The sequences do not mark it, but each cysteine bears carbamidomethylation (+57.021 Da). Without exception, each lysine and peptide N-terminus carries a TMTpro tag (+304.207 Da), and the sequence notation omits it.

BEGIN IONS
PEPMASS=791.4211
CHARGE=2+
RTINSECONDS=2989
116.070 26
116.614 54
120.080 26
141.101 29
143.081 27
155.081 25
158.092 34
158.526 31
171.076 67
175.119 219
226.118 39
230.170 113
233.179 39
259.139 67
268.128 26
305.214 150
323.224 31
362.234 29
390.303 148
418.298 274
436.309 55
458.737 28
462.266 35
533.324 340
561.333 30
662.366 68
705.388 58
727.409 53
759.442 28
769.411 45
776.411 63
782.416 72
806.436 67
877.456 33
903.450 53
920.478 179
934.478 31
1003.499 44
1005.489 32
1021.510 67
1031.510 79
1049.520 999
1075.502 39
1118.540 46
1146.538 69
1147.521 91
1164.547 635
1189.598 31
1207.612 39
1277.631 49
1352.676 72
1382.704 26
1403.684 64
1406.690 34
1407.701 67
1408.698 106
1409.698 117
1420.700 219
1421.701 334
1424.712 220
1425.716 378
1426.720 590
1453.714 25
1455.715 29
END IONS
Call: IN(deam)ENTGSVSVTR
Posterior probability: 0.99
Other candidates: nothing close
Chemical formula: C59[13C]7H113N17[15N]2O25; Monoisotopic mass: 1580.8331 Da; Precursor mass error: -3.4 ppm; Intensity explained: 55%; Backbone bonds with an ion: 10 of 11; From protein: Cadherin-13 (CDH13, P55290); Protein's organism: Homo sapiens; Order taken from the database: V10-T11
Labelled peaks: 158.092 (y1-NH3), 175.119 (y1), 259.139 (y2-NH3), 305.214 (intact tag), 390.303 (a1), 418.298 (b1), 462.266 (y4), 533.324 (b2), 561.333 (y5), 662.366 (b3), 705.388 (y7), 776.411 (b4), 782.416 (p-H2O(2+)), 806.436 (y8), 877.456 (b5), 903.450 (y9-NH3), 920.478 (y9), 934.478 (b6), 1003.499 (b7-H2O), 1021.510 (b7), 1031.510 (y10-H2O), 1049.520 (y10), 1146.538 (y11-H2O), 1147.521 (y11-NH3), 1164.547 (y11), 1189.598 (b9-H2O), 1207.612 (b9)

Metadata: Organism(s): Homo sapiens. Protease for the digest: trypsin. Data were collected with HCD fragmentation on Orbitrap Exploris 480.